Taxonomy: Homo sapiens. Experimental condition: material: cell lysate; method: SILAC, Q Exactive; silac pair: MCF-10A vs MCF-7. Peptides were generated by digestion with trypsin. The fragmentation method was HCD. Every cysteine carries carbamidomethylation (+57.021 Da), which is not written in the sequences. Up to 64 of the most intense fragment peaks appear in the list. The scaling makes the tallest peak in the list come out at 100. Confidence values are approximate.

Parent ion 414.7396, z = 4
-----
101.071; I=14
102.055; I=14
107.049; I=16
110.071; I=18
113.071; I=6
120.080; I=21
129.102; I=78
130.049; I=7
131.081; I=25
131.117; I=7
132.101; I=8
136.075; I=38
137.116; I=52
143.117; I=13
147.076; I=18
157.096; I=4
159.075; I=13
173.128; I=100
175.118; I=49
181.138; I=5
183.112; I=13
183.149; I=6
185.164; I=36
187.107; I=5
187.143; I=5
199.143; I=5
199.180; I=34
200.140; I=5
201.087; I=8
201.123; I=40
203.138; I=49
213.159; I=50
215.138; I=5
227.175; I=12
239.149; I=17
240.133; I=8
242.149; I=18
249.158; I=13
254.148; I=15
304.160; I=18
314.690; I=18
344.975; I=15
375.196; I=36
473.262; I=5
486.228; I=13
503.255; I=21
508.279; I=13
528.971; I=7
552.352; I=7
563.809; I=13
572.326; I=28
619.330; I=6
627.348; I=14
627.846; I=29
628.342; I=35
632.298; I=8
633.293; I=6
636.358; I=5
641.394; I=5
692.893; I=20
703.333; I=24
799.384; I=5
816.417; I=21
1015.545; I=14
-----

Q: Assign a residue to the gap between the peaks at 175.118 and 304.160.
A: The interval measures 129.042 and matches glutamate (E), residue mass 129.043.

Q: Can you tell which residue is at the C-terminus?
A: Arginine, R.

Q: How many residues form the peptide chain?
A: It contains 15 residues.

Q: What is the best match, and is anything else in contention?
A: ASLIQKAKLAEQAER
Chance of being right: 99%

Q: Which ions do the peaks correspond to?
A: 175.12 (y1), 304.16 (y2), 375.20 (y3), 503.26 (y4), 632.30 (y5), 703.33 (y6), 816.42 (y7), 1015.55 (y9), 508.28 (y9++), 572.33 (y10++), 636.36 (y11++), 692.89 (y12++), 528.97 (y14+++), 159.08 (b2), 641.39 (b6), 486.23 (y4-NH3), 799.38 (y7-NH3), 563.81 (y10-NH3++), 627.35 (y11-H2O++), 627.85 (y11-NH3++), 254.15 (b3-H2O), 131.08 (a2), 101.07 (immonium Q), 102.06 (immonium E), 628.34 (y11-NH3++ isotope)

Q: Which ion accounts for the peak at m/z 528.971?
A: m/z 528.971 is labelled y14+++, which refers to the last 14 residues (SLIQKAKLAEQAER), charge 3+.